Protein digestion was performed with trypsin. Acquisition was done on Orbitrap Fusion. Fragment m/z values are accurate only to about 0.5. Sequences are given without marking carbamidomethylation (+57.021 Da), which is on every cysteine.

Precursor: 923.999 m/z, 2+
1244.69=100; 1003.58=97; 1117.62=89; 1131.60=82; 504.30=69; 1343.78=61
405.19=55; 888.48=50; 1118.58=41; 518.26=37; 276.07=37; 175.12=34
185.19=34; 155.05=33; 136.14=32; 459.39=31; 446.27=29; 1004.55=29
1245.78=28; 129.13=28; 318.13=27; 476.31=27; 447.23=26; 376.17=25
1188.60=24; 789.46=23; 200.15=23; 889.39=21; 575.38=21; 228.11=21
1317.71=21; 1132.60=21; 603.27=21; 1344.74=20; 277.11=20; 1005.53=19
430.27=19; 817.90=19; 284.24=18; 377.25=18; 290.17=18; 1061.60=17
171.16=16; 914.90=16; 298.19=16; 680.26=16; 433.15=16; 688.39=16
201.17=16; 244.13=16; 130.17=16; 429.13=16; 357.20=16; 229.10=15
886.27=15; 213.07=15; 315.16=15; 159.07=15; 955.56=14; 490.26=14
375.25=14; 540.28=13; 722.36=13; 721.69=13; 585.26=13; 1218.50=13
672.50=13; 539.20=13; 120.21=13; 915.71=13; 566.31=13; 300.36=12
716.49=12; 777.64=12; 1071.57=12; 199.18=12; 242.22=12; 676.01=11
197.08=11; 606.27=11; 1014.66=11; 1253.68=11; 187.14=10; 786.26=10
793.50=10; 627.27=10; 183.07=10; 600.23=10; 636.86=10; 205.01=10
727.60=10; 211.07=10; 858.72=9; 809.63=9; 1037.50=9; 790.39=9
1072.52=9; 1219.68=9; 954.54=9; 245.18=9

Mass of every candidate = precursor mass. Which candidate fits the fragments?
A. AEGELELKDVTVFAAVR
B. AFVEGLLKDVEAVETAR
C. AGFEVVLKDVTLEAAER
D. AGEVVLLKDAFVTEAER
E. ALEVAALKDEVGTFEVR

C fits best.

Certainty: 99%
Fragment ions:
120.21: imm. F
129.13: b2
175.12: y1
276.07: b3
357.20: y3-18
375.25: y3
405.19: b4
446.27: y4
476.31: a5
504.30: b5
566.31: y10^2+
575.38: y5 or a6
585.26: b6-18
603.27: b6
672.50: y12^2+
688.39: y6
716.49: b7
789.46: y7
790.39: y7 M+1
888.48: y8
889.39: y8 M+1
1003.58: y9
1004.55: y9 M+1
1131.60: y10
1132.60: y10 M+1
1244.69: y11
1245.78: y11 M+1
1343.78: y12
1344.74: y12 M+1